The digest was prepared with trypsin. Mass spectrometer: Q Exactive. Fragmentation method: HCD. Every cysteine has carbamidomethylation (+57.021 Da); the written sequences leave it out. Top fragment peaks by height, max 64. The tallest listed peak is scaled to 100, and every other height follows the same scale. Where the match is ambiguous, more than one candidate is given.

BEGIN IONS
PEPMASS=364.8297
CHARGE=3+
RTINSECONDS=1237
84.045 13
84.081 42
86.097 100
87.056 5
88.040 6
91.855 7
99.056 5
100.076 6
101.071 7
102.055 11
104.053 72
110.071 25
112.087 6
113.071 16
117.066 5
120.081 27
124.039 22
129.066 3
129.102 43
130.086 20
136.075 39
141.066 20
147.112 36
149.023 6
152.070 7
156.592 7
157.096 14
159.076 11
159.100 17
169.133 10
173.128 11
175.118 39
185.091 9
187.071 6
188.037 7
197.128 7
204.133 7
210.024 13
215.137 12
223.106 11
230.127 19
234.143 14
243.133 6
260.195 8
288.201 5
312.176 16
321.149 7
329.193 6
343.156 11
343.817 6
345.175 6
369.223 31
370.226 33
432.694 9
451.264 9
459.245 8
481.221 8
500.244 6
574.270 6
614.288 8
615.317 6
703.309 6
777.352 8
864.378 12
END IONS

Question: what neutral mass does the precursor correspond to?
It comes to 1091.467 Da, via (m/z − 1.00728) × 3.

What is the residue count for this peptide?
9 residues in total.

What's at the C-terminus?
K (lysine).

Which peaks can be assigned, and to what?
{"84.045": "E-H2O immonium", "84.081": "K-NH3 immonium", "87.056": "N immonium", "102.055": "E immonium", "104.053": "M immonium", "110.071": "H immonium", "129.102": "y1-H2O", "130.086": "y1-NH3", "136.075": "Y immonium", "147.112": "y1", "234.143": "y2", "321.149": "y8+++", "345.175": "y3-H2O", "432.694": "y7++", "481.221": "y8++", "500.244": "y4", "614.288": "y5", "777.352": "y6", "864.378": "y7"}

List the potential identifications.
MPSYNHESK (almost certain, 99%)